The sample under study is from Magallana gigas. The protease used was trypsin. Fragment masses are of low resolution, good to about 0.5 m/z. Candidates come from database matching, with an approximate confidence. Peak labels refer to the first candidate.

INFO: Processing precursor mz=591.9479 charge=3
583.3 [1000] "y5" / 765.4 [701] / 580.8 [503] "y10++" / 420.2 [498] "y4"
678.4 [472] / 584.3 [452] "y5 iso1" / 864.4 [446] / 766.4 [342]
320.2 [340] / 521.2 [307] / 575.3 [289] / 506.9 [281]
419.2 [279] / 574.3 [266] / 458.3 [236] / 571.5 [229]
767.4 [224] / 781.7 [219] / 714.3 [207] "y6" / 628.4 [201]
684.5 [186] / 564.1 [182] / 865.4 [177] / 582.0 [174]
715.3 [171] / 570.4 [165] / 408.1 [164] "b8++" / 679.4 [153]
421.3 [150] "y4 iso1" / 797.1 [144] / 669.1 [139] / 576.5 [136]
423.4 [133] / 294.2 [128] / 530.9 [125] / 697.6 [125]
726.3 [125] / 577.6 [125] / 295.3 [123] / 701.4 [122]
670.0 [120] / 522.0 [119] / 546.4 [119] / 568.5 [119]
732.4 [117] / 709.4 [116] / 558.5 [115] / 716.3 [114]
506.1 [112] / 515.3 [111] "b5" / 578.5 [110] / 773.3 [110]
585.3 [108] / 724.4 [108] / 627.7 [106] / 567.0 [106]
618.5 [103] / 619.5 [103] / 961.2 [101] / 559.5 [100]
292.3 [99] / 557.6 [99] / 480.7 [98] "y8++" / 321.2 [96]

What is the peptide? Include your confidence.
TKVGEVTVDMMYGGMR
Confidence: secure, 99%
Other candidates: none

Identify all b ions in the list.
b5 and b8.

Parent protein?
Citrate synthase (A0A8W8MWR9), residues 60 to 75; it is shared, with other genes numbering 5.

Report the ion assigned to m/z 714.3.
The signal at m/z 714.3 is annotated y6: the last 6 residues (MYGGMR), charge 1+.